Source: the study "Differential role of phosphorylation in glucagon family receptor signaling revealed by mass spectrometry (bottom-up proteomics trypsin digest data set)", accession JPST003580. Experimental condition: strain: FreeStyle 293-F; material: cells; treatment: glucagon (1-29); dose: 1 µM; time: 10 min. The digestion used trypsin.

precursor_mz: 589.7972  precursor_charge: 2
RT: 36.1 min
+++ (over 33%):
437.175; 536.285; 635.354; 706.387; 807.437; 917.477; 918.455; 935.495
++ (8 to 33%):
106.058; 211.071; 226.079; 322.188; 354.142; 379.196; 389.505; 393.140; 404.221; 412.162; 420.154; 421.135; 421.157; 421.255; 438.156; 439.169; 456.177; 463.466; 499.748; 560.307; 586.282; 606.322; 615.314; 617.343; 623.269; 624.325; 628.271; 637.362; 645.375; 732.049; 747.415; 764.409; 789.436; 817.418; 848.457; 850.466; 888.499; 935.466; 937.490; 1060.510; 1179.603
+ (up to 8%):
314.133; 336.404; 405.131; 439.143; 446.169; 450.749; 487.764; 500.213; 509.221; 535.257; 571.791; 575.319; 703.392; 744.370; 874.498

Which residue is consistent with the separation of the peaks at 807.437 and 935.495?
A residue mass of 128.059, that of glutamine (Q), matches the observed gap of 128.058.

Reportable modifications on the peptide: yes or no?
No, none.

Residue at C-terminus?
R (arginine).

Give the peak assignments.
| m/z | ion |
|---|---|
| 322.19 | y2+ +FR |
| 421.26 | y3+ +V |
| 536.29 | y4+ +D |
| 635.35 | y5+ +V |
| 706.39 | y6+ +A |
| 807.44 | y7+ +T |
| 404.22 | y7++ |
| 935.50 | y8+ +Q |
| 617.34 | y5-H2O+ |
| 917.48 | y8-H2O+ |
| 226.08 | b2-H2O+ |
| 354.14 | b3-H2O+ |
| 456.18 | b4-NH3+ |

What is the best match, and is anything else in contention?
1. ENQTAVDVFR: almost certain, 99%

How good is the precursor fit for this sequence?
Calculated m/z 589.7937 implies an error of +6.0 ppm.

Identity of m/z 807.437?
The ion y7+ gives the peak at m/z 807.437; it corresponds to the last 7 residues (TAVDVFR), charge 1+.

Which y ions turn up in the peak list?
y2, y3, y4, y5, y6, y7 and y8.

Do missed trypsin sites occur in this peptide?
Zero.